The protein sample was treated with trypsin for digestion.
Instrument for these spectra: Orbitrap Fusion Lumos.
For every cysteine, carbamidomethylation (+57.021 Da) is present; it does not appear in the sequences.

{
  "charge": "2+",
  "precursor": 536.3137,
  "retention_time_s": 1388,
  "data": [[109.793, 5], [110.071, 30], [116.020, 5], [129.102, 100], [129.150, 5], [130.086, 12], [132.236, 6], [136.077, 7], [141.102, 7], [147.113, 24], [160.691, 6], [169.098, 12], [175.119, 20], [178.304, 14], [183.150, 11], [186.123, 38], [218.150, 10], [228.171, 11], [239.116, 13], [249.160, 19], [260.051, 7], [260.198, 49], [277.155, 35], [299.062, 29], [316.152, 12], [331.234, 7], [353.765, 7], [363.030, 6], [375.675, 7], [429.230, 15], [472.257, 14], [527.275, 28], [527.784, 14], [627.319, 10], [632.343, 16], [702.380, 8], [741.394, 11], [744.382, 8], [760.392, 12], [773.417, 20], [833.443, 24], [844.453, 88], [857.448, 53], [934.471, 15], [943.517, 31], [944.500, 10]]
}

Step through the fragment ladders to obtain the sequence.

The precursor ion at m/z 536.3137 carries charge 2+, so its neutral mass is 1070.613 Da.

y series | from C-terminus | start H2O + H+ (19.018):
y1 147.113: +128.095 = K
y2 218.150: +71.037 = A
y3 331.234: +113.084 = L/I
y ion 702.380: +371.146 = an open gap
y ion 773.417: +71.037 = A
y ion 844.453: +71.036 = A
y ion 943.517: +99.064 = V
The whole peptide (MH+) lies 128.10 above the last y ion, matching K

From a start of one proton (1.007), the b ions read from the N-terminal end:
b2 228.171: +227.164 = possibly K + V
b ion 741.394: +513.223 = an open gap
Delta mass, final b ion to full peptide (MH+ minus water): 312.22 = possibly R + R

Reading, N- to C-terminus: KVAA(371.146 Da)LAK (unresolved stretches are given as masses). Any L could be I.

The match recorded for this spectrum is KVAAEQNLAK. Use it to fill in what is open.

- EQN: calculated 371.144, observed 371.146
Its calculated mass is 1070.608 Da, and the precursor gives 1070.613.

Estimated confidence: very high
Labelled peaks: 129.102: y1-H2O; 130.086: y1-NH3; 147.113: y1; 218.150: y2; 228.171: b2; 331.234: y3; 702.380: y6; 741.394: b7; 773.417: y7; 844.453: y8; 943.517: y9